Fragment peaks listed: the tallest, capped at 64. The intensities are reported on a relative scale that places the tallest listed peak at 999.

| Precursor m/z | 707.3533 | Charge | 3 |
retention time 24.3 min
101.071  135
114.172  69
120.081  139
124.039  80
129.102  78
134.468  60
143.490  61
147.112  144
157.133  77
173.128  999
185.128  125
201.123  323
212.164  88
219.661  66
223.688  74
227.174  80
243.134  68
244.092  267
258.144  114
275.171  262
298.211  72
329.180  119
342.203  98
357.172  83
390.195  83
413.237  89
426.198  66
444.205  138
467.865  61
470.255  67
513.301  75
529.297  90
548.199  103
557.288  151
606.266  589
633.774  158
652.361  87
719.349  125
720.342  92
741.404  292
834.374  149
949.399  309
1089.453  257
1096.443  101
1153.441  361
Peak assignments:
* 101.071 = immonium Q
* 129.102 = y1-H2O
* 147.112 = y1
* 157.133 = int(IA-CO)
* 173.128 = a2
* 185.128 = int(IA)
* 201.123 = b2
* 227.174 = int(II)
* 244.092 = int(QD)
* 258.144 = y2-NH3
* 275.171 = y2
* 298.211 = int(IIA)
* 329.180 = b3
* 357.172 = int(LQD)
* 390.195 = y3
* 413.237 = int(DIIA)
* 426.198 = b4-H2O
* 444.205 = b4
* 470.255 = int(LQDI)
* 529.297 = a5
* 557.288 = b5
* 606.266 = y5
* 633.774 = y11++
* 652.361 = b6-H2O
* 719.349 = y6
* 741.404 = b7
* 834.374 = y7
* 949.399 = y8
* 1089.453 = y10-CH4SO
* 1096.443 = y9
* 1153.441 = y10
Peptide: SLQDIIAILGM(ox)DDLSEDQK
Chance of being right: 99%
Not ruled out: -
Calculated mass: 2119.0355 Da
Protein: ATP synthase F(1) complex catalytic subunit beta, mitochondrial (atp5f1b, Q55CS9)
Species: Dictyostelium discoideum
Observed mass: 2119.038 Da

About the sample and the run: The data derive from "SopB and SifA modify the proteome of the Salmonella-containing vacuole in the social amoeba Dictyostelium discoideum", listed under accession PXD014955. Species listed for the study: Dictyostelium discoideum and Salmonella enterica subsp. enterica serovar Typhimurium str. 14028S. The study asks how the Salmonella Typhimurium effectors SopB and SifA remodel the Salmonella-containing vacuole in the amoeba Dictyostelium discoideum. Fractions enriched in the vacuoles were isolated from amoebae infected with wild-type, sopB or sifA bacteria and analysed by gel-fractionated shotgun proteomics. The sample: fraction: gel slice 3. Proteins were proteolysed with trypsin. Fragment spectra were generated by HCD and measured on Q Exactive.